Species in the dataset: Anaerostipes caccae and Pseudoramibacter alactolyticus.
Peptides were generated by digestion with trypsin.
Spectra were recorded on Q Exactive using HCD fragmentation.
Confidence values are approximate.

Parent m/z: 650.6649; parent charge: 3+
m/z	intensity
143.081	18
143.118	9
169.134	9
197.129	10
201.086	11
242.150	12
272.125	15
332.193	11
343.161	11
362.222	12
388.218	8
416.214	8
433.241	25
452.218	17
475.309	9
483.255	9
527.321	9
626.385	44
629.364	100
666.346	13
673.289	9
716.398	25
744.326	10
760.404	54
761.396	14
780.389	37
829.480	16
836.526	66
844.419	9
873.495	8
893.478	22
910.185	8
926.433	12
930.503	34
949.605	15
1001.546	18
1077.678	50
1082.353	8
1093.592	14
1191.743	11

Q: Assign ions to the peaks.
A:
y4	452.218
y6 +TL	666.346
y7 +N	780.389
y8 +I	893.478
y10 +SL	1093.592
b2 +AA	143.081
b3 +E	272.125
b4 +A	343.161
b8	673.289
b9 +A	744.326
y4-CH4SO	388.218
y7-CH4SO	716.398
y8-CH4SO	829.480
b11-H2O	926.433

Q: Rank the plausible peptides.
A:
- AAEAAGSDALSLINTLTGM(+15.99)K - probable
Apparently also in the isolation window: KIGIDVPILAGIMPVTNAK, 3+, precursor 650.72. Ions: y3 332.193, y4 433.241, b5 527.321, b6 626.385, y6 629.364, y7 760.404, b8 836.526, y9 930.503, b9 949.605, y10 1001.546